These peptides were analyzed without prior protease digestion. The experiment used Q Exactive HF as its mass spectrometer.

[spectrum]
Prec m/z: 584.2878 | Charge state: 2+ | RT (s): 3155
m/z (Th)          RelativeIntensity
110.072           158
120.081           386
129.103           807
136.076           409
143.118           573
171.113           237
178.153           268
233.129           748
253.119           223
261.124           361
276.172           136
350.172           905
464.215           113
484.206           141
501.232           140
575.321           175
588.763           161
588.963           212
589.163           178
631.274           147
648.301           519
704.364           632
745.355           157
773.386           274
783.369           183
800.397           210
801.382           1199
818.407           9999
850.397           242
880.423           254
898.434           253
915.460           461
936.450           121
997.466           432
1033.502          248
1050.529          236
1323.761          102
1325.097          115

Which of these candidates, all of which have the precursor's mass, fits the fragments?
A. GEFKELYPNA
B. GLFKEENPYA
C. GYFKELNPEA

B, GLFKEENPYA. Ion types: b and y; matched: 2 for A, 10 for B and 0 for C.

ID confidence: confident
Peak annotations: 120.08 is F immonium; 136.08 is Y immonium; 143.12 is a(2); 171.11 is b(2); 233.13 is internal PY-CO; 253.12 is y(2); 261.12 is internal PY; 276.17 is internal FK; 350.17 is y(3); 464.22 is y(4); 501.23 is internal KEEN; 575.32 is b(5); 704.36 is b(6); 800.40 is b(7)-H2O; 801.38 is b(7)-NH3; 818.41 is b(7); 850.40 is y(7); 898.43 is b(8)-NH3; 915.46 is b(8); 997.47 is y(8)